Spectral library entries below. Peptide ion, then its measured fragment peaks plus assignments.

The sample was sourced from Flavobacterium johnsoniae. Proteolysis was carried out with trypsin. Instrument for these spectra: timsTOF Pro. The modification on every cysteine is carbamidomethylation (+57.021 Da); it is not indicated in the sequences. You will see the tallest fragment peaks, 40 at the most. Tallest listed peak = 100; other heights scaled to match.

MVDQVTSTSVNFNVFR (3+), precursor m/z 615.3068
244.0940  9 "internal-DQ"; 322.1850  5 "y(2)"; 343.1610  8 "internal-VDQ"
346.1430  5 "b(3)"; 363.1700  5; 421.2550  12 "y(3)"
444.2100  10 "internal-DQVT"; 457.2060  11; 474.2000  17 "b(4)"
513.2260  7; 535.2990  42 "y(4)"; 545.2780  13 "a(5)"
547.2810  5; 557.2440  5; 573.2720  31 "b(5)"
646.3110  6; 656.3070  7 "b(6)-H2O"; 674.3200  18 "b(6)"
681.2760  6; 682.3660  53 "y(5)"; 692.3530  11
743.3410  16 "b(7)-H2O"; 761.3540  13 "b(7)"; 779.3850  17 "y(6)-NH3"
796.4120  100 "y(6)"; 807.3810  23; 826.4100  5
844.3820  8 "b(8)-H2O"; 878.4550  5 "y(7)-NH3"; 895.4780  24 "y(7)"
913.4050  26; 914.3780  6; 931.4170  26 "b(9)-H2O"
949.4260  6 "b(9)"; 965.4950  14 "y(8)-NH3"; 982.5060  23 "y(8)"
1030.4969  11 "b(10)-H2O"; 1083.5601  10 "y(9)"; 1170.5909  9 "y(10)"
1798.8210  6
Estimated confidence: almost certain, 99%